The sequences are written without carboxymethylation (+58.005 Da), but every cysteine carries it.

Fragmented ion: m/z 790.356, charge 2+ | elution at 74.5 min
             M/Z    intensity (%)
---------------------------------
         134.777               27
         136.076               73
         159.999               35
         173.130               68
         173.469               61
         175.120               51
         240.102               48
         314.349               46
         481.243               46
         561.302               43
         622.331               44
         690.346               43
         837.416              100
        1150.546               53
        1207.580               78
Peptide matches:
1) EQDPSWFEGLESR (0.90)
Modifications: none
Elemental formula: C69H98N18O25
Intensity explained: 44%
Cleavages seen: 5 of 12
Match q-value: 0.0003
Protein: DNA fragmentation factor subunit beta (Dffb, O54788)
Species: Mus musculus
Assignments: 837.416 -> y(7), 1207.580 -> y(10), 175.120 -> y(1), 240.102 -> b(2)-H2O, 690.346 -> y(6), 561.302 -> y(5)

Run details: The sample material stems from Mus musculus. Recorded for this sample: material: CD4+ T cells. The protease used was trypsin. Mass spectrometer used: Orbitrap Fusion.